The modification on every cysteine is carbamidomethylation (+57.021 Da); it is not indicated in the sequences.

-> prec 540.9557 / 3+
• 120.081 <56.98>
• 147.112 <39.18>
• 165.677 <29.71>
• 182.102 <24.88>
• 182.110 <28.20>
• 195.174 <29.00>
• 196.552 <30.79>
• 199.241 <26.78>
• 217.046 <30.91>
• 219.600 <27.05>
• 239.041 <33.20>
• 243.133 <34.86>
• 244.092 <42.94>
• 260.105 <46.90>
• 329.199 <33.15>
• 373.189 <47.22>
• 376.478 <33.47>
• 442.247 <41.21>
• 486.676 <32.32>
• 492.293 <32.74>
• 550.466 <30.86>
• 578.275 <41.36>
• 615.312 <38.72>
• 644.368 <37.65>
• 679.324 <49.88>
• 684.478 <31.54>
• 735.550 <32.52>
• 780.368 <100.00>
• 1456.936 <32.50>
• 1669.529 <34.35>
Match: MQLLEIITTDQTSK, firm
Precursor error: +0.8 ppm
Bond coverage: 7 of 13
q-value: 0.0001
From protein: Trifunctional enzyme subunit alpha, mitochondrial (HADHA, A0A671Z208)
Position in protein: 506-519
Species: Sparus aurata
Neutral mass: 1619.845 Da
Order not shown by the fragments: M1-Q2, L4-E5, D10-S13
Annotated peaks: y1 (147.11); b2 (260.11); b3 (373.19); y5 (578.28); b5 (615.31); y6 (679.32); y7 (780.37)

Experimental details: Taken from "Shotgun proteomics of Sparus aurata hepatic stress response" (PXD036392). Organism of origin: Sparus aurata. The sample: material: liver; trial: overcrowding; time: 54 days. Proteolysis: trypsin. Instrument = Q Exactive.